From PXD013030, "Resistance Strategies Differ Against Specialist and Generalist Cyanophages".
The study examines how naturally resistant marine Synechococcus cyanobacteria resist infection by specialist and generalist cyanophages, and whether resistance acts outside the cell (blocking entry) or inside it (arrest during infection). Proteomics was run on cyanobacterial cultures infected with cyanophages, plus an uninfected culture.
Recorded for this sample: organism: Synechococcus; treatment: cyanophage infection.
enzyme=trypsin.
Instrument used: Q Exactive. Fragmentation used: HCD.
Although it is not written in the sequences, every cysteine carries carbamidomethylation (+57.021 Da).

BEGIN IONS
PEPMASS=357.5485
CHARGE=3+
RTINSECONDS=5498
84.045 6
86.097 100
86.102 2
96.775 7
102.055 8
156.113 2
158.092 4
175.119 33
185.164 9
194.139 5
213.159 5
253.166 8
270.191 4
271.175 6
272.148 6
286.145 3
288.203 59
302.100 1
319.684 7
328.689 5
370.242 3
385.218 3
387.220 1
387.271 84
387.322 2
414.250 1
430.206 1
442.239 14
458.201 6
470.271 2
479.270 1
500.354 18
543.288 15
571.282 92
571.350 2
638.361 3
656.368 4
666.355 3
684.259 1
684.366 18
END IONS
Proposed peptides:
#1 LRDGEIVLR 99%
Mods: none
Chemical formula: C46H83N15O14
Precursor mass error: -0.7 ppm
Cleavages seen: 7 of 8
Peptide ends: one end was not made by the enzyme
Peak labels: imm. E-H2O (84.045); imm. L/I (86.097); imm. E (102.055); y1-NH3 (158.092); y1 (175.119); int IV-CO (185.164); y3++ (194.139); int IV (213.159); b2-NH3 (253.166); b2 (270.191); y2-NH3 (271.175); b5++ (286.145); y2 (288.203); int DGE (302.100); y3-NH3 (370.242); b3 (385.218); y3 (387.271); b4 (442.239); int RDGE (458.201); y8-H2O++ (470.271); y4 (500.354); a5 (543.288); b5 (571.282); a6 (656.368); b6-H2O (666.355); b6 (684.366)